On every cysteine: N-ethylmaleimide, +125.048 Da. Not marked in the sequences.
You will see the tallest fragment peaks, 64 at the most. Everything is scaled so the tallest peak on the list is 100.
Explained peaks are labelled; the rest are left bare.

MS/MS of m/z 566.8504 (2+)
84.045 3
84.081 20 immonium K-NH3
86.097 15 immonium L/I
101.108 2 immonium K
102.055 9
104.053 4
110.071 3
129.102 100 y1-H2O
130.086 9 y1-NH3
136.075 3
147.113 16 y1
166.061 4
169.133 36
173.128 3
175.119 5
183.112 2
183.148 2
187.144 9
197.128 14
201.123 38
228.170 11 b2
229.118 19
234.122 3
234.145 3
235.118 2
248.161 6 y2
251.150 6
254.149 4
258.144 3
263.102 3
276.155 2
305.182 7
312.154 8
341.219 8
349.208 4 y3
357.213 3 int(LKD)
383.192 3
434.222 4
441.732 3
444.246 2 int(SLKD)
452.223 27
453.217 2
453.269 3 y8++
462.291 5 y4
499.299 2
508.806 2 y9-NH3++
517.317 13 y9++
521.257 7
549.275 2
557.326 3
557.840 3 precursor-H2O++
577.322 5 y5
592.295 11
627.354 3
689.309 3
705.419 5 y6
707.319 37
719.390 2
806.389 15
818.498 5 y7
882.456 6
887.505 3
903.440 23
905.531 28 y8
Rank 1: VKSLKDITTK
Posterior probability: 0.99
Calculated monoisotopic mass: 1131.6863 Da
Matched intensity: 42%
Backbone bonds with an ion: 9 of 9
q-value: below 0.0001
Neutral mass: 1131.686 Da
Probable co-eluting peptide: VEPVDASGTEK (2+, m/z 566.28): 229.118 [b2], 276.155 [y2], 434.222 [y4], 521.257 [y5], 592.295 [y6], 707.319 [y7], 806.389 [y8], 903.440 [y9]

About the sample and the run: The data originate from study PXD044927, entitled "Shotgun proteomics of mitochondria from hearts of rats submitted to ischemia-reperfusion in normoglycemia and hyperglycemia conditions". Taxonomy: Rattus norvegicus. Cleaved with trypsin. The mass spectrometer used for acquisition was Q Exactive HF.